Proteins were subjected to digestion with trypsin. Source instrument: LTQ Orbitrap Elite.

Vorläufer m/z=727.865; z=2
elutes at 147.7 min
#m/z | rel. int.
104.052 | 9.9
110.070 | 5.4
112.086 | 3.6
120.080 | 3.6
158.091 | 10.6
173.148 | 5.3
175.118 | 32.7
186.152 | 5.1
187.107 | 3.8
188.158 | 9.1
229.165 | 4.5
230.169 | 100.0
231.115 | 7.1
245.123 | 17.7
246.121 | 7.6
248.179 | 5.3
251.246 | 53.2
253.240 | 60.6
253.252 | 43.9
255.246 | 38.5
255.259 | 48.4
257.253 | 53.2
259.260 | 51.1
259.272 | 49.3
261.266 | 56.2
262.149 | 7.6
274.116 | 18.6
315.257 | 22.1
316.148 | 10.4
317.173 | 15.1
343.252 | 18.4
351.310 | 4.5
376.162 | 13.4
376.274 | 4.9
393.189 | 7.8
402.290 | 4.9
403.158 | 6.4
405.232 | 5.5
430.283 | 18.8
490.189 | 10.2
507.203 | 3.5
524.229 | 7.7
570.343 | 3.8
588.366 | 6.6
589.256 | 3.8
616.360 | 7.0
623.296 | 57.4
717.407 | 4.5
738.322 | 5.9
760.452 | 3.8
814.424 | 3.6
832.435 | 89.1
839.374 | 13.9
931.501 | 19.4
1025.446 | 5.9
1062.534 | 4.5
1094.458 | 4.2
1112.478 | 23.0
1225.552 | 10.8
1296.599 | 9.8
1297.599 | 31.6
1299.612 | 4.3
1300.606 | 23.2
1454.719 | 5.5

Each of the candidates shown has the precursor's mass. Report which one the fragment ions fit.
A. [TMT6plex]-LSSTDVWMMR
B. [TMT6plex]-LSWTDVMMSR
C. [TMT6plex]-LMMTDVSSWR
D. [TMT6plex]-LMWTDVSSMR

[TMT6plex]-LSWTDVMMSR (B). How many b and y ions match? 5 for A, 16 for B, 3 for C and 5 for D.

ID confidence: 99%
Ion assignments: 104.05 (immonium M), 112.09 (immonium R-NH3), 158.09 (y1-NH3), 175.12 (y1), 230.17 (tag ion), 245.12 (y2-NH3), 262.15 (y2), 315.26 (a1), 316.15 (int(TDV)), 343.25 (b1), 376.16 (y3-NH3), 393.19 (y3), 402.29 (a2), 403.16 (int(WTD)), 430.28 (b2), 490.19 (int(SWTD)), 507.20 (y4-NH3), 524.23 (y4), 588.37 (a3), 616.36 (b3), 623.30 (y5), 717.41 (b4), 738.32 (y6), 814.42 (b5-H2O), 832.44 (b5), 839.37 (y7), 931.50 (b6), 1025.45 (y8), 1062.53 (b7), 1094.46 (y9-H2O), 1112.48 (y9), 1454.72 (p)